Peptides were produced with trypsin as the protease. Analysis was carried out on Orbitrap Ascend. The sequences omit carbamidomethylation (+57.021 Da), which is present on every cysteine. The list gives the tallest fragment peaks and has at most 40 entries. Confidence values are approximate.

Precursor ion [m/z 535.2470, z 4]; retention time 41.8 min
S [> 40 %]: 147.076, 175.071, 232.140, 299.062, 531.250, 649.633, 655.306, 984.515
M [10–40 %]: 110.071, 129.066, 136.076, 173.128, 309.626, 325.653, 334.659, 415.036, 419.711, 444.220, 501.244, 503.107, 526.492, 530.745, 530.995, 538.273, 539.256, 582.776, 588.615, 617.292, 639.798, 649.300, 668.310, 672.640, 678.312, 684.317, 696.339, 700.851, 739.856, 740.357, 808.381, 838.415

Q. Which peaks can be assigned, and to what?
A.
232.140,y2 +GR
444.220,y4 +PD
531.250,y5 +S
668.310,y6 +H
334.659,y6(2+)
838.415,y8 +GI
419.711,y8(2+)
501.244,y9(2+) +Y
582.776,y10(2+) +Y
639.798,y11(2+) +N
696.339,y12(2+) +L
739.856,y13(2+) +S
808.381,y14(2+) +H
539.256,y14(3+)
617.292,y16(3+) +SF
655.306,y17(3+) +N
684.317,y18(3+) +S
175.071,b2 +SS
325.653,y6-H2O(2+)
147.076,a2
530.745,prec-H2O(4+)
530.995,prec-NH3(4+)
110.071,imm. H
136.076,imm. Y
740.357,y13(2+) 13C

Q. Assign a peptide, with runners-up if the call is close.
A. SSNSFHSLNYYGIHSPDGR [0.99]